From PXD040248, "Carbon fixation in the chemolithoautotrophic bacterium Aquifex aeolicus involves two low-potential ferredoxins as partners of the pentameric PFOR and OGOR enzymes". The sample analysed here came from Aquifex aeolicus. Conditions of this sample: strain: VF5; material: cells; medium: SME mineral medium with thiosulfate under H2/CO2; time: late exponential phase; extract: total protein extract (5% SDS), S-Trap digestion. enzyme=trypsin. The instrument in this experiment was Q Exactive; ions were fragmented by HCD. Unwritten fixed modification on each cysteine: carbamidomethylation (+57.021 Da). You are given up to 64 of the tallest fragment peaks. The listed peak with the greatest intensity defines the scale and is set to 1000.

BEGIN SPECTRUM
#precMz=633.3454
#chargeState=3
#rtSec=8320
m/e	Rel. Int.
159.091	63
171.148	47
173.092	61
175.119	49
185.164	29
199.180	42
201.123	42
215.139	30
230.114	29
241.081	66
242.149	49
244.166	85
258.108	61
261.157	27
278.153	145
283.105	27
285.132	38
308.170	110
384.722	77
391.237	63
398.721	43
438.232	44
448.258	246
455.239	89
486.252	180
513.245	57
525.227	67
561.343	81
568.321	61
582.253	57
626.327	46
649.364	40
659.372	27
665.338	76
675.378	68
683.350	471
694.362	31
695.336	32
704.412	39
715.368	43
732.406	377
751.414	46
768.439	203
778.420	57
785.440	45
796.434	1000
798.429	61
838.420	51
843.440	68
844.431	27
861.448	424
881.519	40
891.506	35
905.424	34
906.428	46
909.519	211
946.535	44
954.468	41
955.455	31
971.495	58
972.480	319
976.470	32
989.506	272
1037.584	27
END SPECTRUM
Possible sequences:
1) GLHFLDLIQEGNIGLMK [secure, 99%]
Modified residues: none | Monoisotopic mass: 1897.0132 Da | Precursor error: +0.6 ppm | Explained intensity: 76% | Backbone bonds with an ion: 13 of 16 | From protein: RNA polymerase sigma factor SigA (rpoD, O67464) | Location: 361-377 | Precursor neutral mass: 1897.014 Da | Order taken from the database: G1-H3, M16-K17
Explained peaks: internal QE-CO (230.114); internal IQ (242.149); internal QE (258.108); y2 (278.153); internal HF (285.132); b3 (308.170); y3 (391.237); b7^2 (398.721); y4 (448.258); b4 (455.239); y9-H2O^2 (486.252); internal HFLD (513.245); y5 (561.343); b5 (568.321); b6-H2O (665.338); y6 (675.378); b6 (683.350); y7 (732.406); a7 (768.439); b7-H2O (778.420); b7 (796.434); y8-H2O (843.440); y8 (861.448); a8 (881.519); b8-H2O (891.506); b8 (909.519); y9-H2O (971.495); y9-NH3 (972.480); y9 (989.506); b9 (1037.584)